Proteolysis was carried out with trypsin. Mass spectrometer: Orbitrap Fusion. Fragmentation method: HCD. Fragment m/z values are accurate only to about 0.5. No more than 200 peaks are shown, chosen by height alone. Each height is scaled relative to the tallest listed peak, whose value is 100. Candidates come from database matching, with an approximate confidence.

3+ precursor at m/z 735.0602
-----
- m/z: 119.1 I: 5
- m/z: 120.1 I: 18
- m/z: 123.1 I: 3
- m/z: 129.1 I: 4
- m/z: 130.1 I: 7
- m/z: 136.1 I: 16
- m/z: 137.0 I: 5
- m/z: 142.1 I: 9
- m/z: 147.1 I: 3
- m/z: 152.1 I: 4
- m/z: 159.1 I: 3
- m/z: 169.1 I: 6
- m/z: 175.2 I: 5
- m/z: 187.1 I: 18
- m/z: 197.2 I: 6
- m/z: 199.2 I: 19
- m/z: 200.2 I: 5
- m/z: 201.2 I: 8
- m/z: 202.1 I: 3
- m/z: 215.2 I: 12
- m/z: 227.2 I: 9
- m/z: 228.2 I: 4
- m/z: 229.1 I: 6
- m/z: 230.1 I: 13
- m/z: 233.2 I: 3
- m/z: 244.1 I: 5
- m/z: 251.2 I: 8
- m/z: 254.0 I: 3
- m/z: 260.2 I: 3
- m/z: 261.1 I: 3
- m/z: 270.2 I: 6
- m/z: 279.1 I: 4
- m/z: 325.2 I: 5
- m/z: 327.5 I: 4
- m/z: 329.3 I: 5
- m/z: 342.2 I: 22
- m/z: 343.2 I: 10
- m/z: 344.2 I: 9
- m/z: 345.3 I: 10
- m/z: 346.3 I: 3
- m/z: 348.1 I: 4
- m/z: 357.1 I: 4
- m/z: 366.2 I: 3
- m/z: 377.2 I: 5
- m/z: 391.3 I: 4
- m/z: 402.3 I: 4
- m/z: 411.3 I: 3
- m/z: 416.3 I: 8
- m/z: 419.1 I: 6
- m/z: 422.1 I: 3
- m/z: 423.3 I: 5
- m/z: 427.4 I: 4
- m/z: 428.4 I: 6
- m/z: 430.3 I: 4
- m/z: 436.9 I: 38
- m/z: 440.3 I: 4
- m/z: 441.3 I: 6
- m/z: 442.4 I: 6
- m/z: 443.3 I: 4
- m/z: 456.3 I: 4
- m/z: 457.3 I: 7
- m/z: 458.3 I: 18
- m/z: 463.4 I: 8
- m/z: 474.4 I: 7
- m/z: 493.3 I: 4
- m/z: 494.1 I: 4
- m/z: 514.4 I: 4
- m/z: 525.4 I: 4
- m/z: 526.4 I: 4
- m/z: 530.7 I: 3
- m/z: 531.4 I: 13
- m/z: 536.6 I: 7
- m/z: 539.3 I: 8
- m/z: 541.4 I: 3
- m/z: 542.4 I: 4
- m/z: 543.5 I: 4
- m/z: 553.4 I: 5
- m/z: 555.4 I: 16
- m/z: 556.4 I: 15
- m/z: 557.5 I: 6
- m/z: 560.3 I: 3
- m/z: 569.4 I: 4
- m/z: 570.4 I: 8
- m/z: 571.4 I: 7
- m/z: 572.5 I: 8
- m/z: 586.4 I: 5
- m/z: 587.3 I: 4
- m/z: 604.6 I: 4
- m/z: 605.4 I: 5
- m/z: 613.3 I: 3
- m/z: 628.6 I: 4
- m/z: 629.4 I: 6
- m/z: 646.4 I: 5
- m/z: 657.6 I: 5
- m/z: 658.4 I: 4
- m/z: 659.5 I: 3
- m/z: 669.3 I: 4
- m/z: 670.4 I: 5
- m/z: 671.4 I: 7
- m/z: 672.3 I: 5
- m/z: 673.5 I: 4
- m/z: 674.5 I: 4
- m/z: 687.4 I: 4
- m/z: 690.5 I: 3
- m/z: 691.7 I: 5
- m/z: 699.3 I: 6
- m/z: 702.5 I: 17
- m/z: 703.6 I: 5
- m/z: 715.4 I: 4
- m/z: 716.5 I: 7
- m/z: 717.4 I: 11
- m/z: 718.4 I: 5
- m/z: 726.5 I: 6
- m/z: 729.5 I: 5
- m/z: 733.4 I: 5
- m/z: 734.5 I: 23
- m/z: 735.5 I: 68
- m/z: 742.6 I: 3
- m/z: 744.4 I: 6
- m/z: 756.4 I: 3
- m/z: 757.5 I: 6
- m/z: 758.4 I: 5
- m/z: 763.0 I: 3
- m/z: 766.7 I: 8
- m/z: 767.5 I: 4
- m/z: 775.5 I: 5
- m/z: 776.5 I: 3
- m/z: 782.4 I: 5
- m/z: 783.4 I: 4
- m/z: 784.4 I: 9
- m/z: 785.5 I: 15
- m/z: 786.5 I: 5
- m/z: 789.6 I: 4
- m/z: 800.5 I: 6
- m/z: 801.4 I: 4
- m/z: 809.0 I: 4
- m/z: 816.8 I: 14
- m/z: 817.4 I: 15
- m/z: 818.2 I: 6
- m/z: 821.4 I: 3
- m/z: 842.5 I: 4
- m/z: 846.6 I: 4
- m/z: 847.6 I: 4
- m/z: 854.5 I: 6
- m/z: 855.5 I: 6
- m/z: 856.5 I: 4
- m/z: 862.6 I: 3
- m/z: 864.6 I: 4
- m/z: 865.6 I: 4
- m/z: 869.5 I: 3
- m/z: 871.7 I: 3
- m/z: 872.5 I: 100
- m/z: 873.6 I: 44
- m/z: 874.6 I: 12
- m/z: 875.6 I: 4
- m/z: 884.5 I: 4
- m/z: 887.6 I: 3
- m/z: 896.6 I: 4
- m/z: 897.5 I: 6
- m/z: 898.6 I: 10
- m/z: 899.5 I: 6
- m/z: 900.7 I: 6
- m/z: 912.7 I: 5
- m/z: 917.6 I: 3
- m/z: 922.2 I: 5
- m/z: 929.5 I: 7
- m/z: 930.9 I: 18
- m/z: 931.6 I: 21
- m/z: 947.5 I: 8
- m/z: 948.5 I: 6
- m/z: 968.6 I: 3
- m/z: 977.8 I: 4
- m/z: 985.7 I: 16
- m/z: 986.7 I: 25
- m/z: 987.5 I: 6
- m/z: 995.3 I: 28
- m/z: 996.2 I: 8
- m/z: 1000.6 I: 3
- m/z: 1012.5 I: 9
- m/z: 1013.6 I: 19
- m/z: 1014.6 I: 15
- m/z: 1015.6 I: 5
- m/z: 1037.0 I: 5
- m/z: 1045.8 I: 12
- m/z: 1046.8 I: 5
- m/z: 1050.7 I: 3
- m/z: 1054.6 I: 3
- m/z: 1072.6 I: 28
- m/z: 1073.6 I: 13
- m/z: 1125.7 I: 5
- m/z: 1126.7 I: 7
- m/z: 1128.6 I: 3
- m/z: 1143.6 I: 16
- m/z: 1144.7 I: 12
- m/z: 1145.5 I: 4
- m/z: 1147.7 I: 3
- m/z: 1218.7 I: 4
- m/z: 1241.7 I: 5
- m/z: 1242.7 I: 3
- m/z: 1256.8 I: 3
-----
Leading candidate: LTQDLTQFLASLPEDDRIK
Reliability: 0.99
Formula: C97H159N25O33
Precursor mass error: +2.5 ppm
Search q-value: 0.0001
Measured neutral mass: 2202.159 Da
Annotated peaks:
| m/z | ion |
|---|---|
| 147.1 | y1 +K |
| 416.3 | y3 +RI |
| 531.4 | y4 +D |
| 646.4 | y5 +D |
| 775.5 | y6 +E |
| 872.5 | y7 +P |
| 436.9 | y7^2 |
| 1072.6 | y9 +SL |
| 1143.6 | y10 +A |
| 572.5 | y10^2 |
| 1256.8 | y11 +L |
| 702.5 | y12^2 +F |
| 766.7 | y13^2 +Q |
| 817.4 | y14^2 +T |
| 930.9 | y16^2 +DL |
| 995.3 | y17^2 +Q |
| 1045.8 | y18^2 +T |
| 215.2 | b2 +LT |
| 458.3 | b4 +QD |
| 800.5 | b7 +LTQ |
| 947.5 | b8 +F |
| 1218.7 | b11 +LAS |
| 187.1 | a2 |
| 120.1 | imm(F) |
| 776.5 | y6 M+1 |
| 801.4 | b7 M+1 |
| 1073.6 | y9 M+1 |
| 1144.7 | y10 M+1 |